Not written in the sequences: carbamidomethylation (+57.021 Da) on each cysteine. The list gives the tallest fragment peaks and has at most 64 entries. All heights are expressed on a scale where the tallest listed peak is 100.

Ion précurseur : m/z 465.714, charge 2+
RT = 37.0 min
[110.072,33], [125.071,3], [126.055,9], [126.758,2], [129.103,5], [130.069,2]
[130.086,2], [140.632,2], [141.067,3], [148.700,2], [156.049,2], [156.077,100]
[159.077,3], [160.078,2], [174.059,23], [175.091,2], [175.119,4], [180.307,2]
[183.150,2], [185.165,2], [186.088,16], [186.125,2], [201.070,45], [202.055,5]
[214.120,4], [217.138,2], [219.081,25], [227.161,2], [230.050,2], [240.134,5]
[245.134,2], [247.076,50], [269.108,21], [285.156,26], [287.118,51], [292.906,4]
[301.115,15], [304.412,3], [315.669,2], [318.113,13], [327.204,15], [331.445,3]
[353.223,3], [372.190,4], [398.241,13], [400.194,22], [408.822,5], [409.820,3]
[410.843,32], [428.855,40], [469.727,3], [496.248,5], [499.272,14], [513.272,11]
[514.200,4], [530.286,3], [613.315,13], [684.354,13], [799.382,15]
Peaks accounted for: 156.08 = y1, 287.12 = y2, 499.27 = y4, 613.32 = y5, 684.35 = y6, 799.38 = y7, 247.08 = b2, 318.11 = b3, 269.11 = y2-18, 514.20 = b5-17, 219.08 = a2, 186.09 = int AN, 186.13 = int NV-28, 214.12 = int NV, 217.14 = int LM-28, 245.13 = int LM, 285.16 = int ANV, 301.12 = int DAN, 327.20 = int NVL, 398.24 = int ANVL, 110.07 = Imm-H
Possible peptides:
* MDANVLMH [almost certain, 99%]
Matched intensity: 62%
Order taken from the database: V5-L6

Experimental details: Taxonomy: Homo sapiens. Fragmentation | HCD.